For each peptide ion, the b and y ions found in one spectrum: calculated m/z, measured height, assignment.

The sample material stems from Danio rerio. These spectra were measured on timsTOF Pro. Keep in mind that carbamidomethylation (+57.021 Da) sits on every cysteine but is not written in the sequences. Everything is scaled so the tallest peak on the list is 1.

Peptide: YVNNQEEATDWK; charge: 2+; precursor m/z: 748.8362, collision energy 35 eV
263.139 (0.27) [b2];
333.192 (1.00) [y2];
377.182 (0.88) [b3];
448.219 (0.79) [y3];
491.225 (0.34) [b4];
549.267 (0.99) [y4];
619.283 (0.44) [b5];
620.304 (0.44) [y5];
748.326 (0.46) [b6];
749.346 (0.95) [y6];
878.389 (0.53) [y7];
1006.448 (0.21) [y8];
1049.453 (0.12) [b9];
1120.491 (0.21) [y9];
1164.480 (0.48) [b10];
1234.533 (0.25) [y10];
1333.602 (0.12) [y11]

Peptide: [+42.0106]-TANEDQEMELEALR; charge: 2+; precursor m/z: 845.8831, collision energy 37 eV
288.203 (0.32) [y2];
329.146 (0.33) [b3];
359.240 (0.83) [y3];
458.188 (1.00) [b4];
488.283 (0.97) [y4];
573.215 (0.19) [b5];
601.367 (0.63) [y5];
701.274 (0.11) [b6];
730.409 (0.50) [y6];
830.316 (0.38) [b7];
861.450 (0.53) [y7];
961.357 (0.05) [b8];
990.492 (0.51) [y8];
1090.399 (0.22) [b9];
1118.551 (0.21) [y9];
1203.483 (0.12) [b10];
1233.578 (0.05) [y10];
1362.621 (0.06) [y11]

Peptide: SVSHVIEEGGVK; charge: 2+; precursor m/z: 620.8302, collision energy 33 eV
246.181 (0.36) [y2];
303.203 (0.19) [y3];
360.224 (0.29) [y4];
411.199 (1.00) [b4];
489.267 (0.59) [y5];
510.267 (0.19) [b5];
618.309 (0.41) [y6];
623.351 (0.30) [b6];
731.393 (0.69) [y7];
752.394 (0.33) [b7];
830.462 (0.27) [y8];
881.436 (0.07) [b8];
967.521 (0.37) [y9];
995.479 (0.20) [b10];
1054.553 (0.17) [y10]